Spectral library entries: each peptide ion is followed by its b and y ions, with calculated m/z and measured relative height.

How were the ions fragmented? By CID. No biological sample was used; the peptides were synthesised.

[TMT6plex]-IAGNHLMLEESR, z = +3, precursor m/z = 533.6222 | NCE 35
175.119 [10] [y1] 262.151 [230] [y2] 343.254 [20] [b1] 361.711 [999] [b5++] 391.194 [70] [y3]
414.291 [20] [b2] 418.253 [559] [b6++] 439.226 [20] [y7++] 471.313 [30] [b3] 483.773 [280] [b7++]
507.755 [70] [y8++] 520.236 [180] [y4] 540.315 [60] [b8++] 564.777 [10] [y9++] 585.356 [390] [b4]
604.837 [140] [b9++] 628.806 [20] [y11++] 633.320 [390] [y5] 669.358 [380] [b10++] 712.874 [30] [b11++]
722.415 [240] [b5] 764.361 [889] [y6] 835.499 [20] [b6] 877.445 [170] [y7]

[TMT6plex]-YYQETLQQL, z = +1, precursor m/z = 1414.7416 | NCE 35
556.297 [208] [b2] 684.355 [500] [b3] 813.398 [791] [b4] 914.446 [874] [b5] 1027.530 [874] [b6]
1155.588 [999] [b7] 1283.647 [666] [b8]

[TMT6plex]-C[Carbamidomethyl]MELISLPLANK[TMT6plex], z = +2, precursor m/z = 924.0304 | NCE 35
376.276 [119] [y1] 390.201 [71] [b1] 490.319 [95] [y2] 521.241 [48] [b2] 561.356 [119] [y3]
650.284 [333] [b3] 674.440 [24] [y4] 763.368 [452] [b4] 771.493 [999] [y5] 876.452 [500] [b5]
884.577 [166] [y6] 963.484 [262] [b6] 971.609 [476] [y7] 1076.568 [143] [b7] 1084.693 [214] [y8]
1197.777 [143] [y9] 1286.705 [48] [b9] 1326.819 [71] [y10] 1357.742 [24] [b10] 1457.860 [48] [y11]
1471.785 [48] [b11]

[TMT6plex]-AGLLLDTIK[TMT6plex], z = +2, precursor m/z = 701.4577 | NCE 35
301.207 [90] [b1] 358.229 [110] [b2] 376.276 [340] [y1] 471.313 [360] [b3] 489.360 [100] [y2]
584.397 [519] [b4] 590.407 [999] [y3] 705.434 [30] [y4] 812.508 [949] [b6] 818.518 [310] [y5]
913.556 [160] [b7] 931.603 [280] [y6] 1026.640 [110] [b8] 1044.687 [70] [y7] 1101.708 [150] [y8]

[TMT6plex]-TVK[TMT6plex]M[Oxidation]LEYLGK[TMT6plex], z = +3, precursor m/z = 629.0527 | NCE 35
433.297 [799] [y2] 546.381 [400] [y3] 588.857 [999] [b6++] 670.388 [599] [b7++] 709.445 [599] [y4]
726.930 [400] [b8++] 838.487 [200] [y5]

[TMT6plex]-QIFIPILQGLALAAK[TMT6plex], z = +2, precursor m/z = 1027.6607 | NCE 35
358.229 [90] [b1] 376.276 [30] [y1] 447.313 [50] [y2] 471.313 [140] [b2] 518.350 [60] [y3]
618.381 [430] [b3] 631.434 [40] [y4] 702.471 [50] [y5] 731.465 [549] [b4] 815.555 [20] [y6]
872.577 [100] [y7] 941.602 [70] [b6] 1000.635 [60] [y8] 1054.686 [40] [b7] 1113.719 [90] [y9]
1182.745 [40] [b8] 1226.803 [20] [y10] 1239.766 [20] [b9] 1323.856 [999] [y11] 1352.850 [40] [b10]
1423.887 [40] [b11] 1436.940 [120] [y12] 1536.972 [40] [b12] 1584.009 [120] [y13] 1608.009 [40] [b13]
1679.046 [30] [b14] 1697.093 [60] [y14]

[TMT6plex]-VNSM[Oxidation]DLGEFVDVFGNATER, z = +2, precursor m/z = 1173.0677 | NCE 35
647.311 [83] [y6] 792.376 [250] [b5] 794.379 [250] [y7] 893.448 [999] [y8] 1008.474 [166] [y9]
1091.524 [166] [b8] 1107.543 [83] [y10] 1254.611 [250] [y11] 1337.661 [83] [b10] 1440.675 [166] [y13]
1452.688 [333] [b11] 1553.759 [583] [y14]